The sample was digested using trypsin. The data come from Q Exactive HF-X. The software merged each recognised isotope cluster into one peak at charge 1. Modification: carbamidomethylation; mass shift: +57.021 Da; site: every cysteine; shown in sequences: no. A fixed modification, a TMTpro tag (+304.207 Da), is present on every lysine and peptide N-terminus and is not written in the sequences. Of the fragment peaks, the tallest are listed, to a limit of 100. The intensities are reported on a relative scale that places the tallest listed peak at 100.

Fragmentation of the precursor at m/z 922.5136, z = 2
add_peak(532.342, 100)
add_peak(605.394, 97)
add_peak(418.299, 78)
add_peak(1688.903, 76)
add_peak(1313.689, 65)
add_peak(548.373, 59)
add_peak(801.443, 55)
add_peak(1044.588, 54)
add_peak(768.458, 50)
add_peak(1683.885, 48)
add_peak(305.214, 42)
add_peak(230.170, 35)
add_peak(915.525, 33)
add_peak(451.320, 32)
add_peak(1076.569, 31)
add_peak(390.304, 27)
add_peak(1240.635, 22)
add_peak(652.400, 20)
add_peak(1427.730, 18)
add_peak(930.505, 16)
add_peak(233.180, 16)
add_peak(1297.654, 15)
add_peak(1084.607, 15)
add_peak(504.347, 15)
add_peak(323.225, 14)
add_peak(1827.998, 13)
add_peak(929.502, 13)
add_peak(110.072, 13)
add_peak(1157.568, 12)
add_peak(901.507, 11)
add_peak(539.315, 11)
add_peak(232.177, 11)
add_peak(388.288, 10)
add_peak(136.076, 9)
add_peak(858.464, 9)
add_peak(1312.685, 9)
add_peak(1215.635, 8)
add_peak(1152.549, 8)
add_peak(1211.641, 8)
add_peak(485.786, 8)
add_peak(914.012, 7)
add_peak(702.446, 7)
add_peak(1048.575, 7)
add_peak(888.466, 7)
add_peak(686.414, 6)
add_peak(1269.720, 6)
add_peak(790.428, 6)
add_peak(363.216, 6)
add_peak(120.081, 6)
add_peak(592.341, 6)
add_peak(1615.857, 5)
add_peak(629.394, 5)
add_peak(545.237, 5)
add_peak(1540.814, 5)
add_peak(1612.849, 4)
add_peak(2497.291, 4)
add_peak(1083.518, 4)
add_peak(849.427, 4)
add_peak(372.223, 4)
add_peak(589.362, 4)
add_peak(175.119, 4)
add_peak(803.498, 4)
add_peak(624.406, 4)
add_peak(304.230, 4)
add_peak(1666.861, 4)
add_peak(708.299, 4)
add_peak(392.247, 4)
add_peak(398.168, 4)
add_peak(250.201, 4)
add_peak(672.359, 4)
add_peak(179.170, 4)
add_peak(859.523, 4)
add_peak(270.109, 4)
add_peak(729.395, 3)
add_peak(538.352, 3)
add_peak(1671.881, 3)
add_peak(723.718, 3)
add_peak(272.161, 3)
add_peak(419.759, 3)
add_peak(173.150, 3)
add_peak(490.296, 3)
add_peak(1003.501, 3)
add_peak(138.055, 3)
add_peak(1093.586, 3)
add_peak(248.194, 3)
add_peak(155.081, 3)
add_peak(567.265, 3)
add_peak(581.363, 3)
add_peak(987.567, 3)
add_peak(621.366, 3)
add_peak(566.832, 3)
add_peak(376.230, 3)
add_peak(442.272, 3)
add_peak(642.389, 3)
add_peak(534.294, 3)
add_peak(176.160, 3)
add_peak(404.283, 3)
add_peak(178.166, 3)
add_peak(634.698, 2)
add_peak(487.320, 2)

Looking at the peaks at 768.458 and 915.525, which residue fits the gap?
The observed gap, 147.067, agrees with the residue mass of phenylalanine (F), 147.068.

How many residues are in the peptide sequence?
Its length is 12 residues.

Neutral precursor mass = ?
It is 1843.013 Da, since (m/z − 1.00728) × 2 gives that value.

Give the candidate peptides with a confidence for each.
#1 LNPGDGAFYGPK (99%)

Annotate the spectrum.
- 532.342: b2
- 605.394: y3
- 418.299: b1
- 548.373: y2
- 801.443: b5
- 768.458: y4
- 305.214: cleaved tag
- 915.525: y5
- 451.320: y1
- 1076.569: b8
- 390.304: a1
- 504.347: a2
- 929.502: b7
- 901.507: a7
- 136.076: Imm-Y
- 858.464: b6
- 1312.685: y10
- 1215.635: y9
- 1048.575: a8
- 686.414: b4
- 120.081: Imm-F
- 629.394: b3
- 545.237: internal PGDGAF
- 398.168: internal PGDGA
- 270.109: internal PGD
- 155.081: internal PG